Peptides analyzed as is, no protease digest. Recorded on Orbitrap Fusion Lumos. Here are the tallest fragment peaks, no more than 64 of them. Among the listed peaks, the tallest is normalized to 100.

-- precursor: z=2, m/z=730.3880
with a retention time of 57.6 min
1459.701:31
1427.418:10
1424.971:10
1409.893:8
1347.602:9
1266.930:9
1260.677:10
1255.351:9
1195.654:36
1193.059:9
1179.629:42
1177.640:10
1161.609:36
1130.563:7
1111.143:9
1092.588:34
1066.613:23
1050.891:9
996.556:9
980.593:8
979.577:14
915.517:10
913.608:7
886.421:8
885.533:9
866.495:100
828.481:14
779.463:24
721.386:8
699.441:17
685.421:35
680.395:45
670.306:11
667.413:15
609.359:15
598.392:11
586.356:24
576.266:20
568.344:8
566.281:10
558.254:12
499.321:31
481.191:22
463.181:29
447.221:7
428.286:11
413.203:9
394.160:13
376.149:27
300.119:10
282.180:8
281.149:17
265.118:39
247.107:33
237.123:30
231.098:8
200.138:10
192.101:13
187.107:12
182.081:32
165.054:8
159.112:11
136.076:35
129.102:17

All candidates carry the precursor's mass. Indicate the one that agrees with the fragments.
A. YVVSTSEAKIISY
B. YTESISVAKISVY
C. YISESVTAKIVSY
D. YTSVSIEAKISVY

Answer B: YTESISVAKISVY.

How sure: very strong
Marked peaks: 136.076 is Y immonium, 159.112 is internal SV-CO, 182.081 is y1, 187.107 is internal SV, 200.138 is internal AK, 231.098 is internal TE, 237.123 is a2, 247.107 is b2-H2O, 265.118 is b2, 281.149 is y2, 376.149 is b3-H2O, 394.160 is b3, 428.286 is internal KISV, 463.181 is b4-H2O, 481.191 is b4, 576.266 is b5-H2O, 609.359 is y5, 680.395 is y6, 721.386 is precursor-H2O++, 779.463 is y7, 866.495 is y8, 979.577 is y9, 1066.613 is y10, 1092.588 is b10, 1161.609 is b11-H2O, 1177.640 is y11-H2O, 1179.629 is b11, 1195.654 is y11, 1260.677 is b12-H2O